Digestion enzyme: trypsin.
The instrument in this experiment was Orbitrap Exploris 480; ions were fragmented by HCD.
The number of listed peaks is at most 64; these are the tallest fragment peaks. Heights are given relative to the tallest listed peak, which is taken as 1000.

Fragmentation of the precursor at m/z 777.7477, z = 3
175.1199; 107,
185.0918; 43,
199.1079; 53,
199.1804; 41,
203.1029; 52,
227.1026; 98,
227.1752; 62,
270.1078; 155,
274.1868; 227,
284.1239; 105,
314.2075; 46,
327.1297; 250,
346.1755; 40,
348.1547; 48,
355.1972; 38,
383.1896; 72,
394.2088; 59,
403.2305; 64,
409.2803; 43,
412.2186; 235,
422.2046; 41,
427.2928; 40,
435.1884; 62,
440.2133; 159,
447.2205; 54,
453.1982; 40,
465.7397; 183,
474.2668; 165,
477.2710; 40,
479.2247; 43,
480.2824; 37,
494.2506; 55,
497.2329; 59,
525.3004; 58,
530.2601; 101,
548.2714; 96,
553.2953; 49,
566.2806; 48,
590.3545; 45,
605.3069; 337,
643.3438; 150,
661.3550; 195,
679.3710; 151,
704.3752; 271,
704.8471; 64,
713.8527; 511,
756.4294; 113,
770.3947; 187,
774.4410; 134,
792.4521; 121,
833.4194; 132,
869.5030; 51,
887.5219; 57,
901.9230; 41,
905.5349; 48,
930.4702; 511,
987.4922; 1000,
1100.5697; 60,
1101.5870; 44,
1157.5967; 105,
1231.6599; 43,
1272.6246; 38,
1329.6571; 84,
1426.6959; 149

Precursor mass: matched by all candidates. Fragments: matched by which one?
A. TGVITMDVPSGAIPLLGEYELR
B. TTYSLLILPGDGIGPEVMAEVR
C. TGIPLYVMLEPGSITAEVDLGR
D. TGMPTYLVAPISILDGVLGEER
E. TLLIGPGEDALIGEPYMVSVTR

It's B: TTYSLLILPGDGIGPEVMAEVR. b and y ions that find a matching peak: 2 for A, 25 for B, 1 for C, 4 for D and 1 for E.

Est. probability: 0.99
Labelled peaks: {"y1": 175.12, "y2": 274.19, "y3": 403.23, "y4": 474.27, "y5": 605.31, "y6": 704.38, "y7": 833.42, "y8": 930.47, "y8++": 465.74, "y9": 987.49, "y9++": 494.25, "y10": 1100.57, "y11": 1157.60, "y12": 1272.62, "y13": 1329.66, "y14": 1426.70, "y14++": 713.85, "y15++": 770.39, "b2": 203.10, "b4": 453.20, "b5": 566.28, "b6": 679.37, "b7": 792.45, "b8": 905.53, "b12": 1231.66, "y14-H2O++": 704.85, "b2-H2O": 185.09, "b3-H2O": 348.15, "b4-H2O": 435.19, "b5-H2O": 548.27, "b6-H2O": 661.36, "b7-H2O": 774.44, "b8-H2O": 887.52, "PE-CO internal": 199.11, "LL-CO internal": 199.18, "PE internal": 227.10, "LL internal": 227.18, "PGD internal": 270.11, "GPE internal": 284.12, "SLL internal": 314.21, "PGDG internal": 327.13, "LPGD internal": 383.19, "SLLI internal": 427.29, "PGDGI internal": 440.21, "YSLL internal": 477.27, "PGDGIG internal": 497.23}